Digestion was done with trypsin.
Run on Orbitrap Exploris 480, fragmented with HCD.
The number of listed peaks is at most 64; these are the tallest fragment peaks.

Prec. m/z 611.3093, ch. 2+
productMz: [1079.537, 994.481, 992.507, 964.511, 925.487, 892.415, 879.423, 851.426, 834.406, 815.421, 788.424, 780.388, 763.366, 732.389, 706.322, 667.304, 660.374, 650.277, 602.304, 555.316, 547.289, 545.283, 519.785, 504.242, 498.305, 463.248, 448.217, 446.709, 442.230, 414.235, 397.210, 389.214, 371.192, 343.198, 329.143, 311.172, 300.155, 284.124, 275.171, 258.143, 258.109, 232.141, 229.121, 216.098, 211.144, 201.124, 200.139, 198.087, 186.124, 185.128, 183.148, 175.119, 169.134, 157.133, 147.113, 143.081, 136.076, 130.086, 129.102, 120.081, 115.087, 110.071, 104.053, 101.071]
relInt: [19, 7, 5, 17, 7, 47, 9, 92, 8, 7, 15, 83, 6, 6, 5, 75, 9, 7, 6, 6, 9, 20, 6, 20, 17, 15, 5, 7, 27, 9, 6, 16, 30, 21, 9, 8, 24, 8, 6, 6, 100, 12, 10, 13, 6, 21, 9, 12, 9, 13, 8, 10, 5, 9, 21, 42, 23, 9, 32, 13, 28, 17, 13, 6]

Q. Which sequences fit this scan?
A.
1) AADLAIYDNQK | 99%

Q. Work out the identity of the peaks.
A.
y1: 147.11
y2: 275.17
y3: 389.21
y4: 504.24
y5: 667.30
y6: 780.39
y7: 851.43
y8: 964.51
y9: 1079.54
b2: 143.08
b3: 258.11
b4: 371.19
b5: 442.23
b6: 555.32
y1-18: 129.10
y1-17: 130.09
y2-17: 258.14
y5-17: 650.28
y6-17: 763.37
y7-17: 834.41
a2: 115.09
a4: 343.20
a5: 414.24
p-18^2: 602.30
int LA-28: 157.13
int LA: 185.13
int ADL: 300.16
imm. Q: 101.07
imm. Y: 136.08

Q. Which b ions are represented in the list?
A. b2, b3, b4, b5 and b6.

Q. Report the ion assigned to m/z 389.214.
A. m/z 389.214, ion y3, the last 3 residues (NQK), charge 1+.

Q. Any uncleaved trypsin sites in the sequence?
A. None were missed.